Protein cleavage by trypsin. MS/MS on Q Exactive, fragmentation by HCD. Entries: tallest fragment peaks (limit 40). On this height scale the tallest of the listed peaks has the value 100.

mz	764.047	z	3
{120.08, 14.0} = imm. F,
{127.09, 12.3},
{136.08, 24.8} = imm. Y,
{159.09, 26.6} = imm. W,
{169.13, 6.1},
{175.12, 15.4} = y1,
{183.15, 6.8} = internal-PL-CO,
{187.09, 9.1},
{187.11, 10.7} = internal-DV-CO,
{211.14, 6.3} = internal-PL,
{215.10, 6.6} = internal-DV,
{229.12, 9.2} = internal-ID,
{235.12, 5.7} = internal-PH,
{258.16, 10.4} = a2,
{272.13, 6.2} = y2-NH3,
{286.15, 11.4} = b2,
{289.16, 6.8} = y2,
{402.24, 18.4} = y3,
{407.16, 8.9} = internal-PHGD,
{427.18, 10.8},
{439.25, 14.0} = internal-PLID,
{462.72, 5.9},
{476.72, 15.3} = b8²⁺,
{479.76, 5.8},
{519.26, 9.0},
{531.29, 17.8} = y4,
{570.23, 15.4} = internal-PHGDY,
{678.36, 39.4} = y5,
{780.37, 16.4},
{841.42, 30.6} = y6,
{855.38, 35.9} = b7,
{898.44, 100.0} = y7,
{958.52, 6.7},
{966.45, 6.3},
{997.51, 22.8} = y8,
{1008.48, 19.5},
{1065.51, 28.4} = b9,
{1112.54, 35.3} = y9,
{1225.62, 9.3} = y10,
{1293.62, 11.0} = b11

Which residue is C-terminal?
Arginine, R.

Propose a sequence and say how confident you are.
VWPHGDYPLIDVGYFELNR (0.99)

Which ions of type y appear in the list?
y1, y2, y3, y4, y5, y6, y7, y8, y9 and y10.

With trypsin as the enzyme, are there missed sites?
The peptide contains none.

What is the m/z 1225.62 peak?
The m/z 1225.62 peak is y10, meaning the last 10 residues (IDVGYFELNR), charge 1+.

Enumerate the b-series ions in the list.
b2, b7, b8, b9 and b11.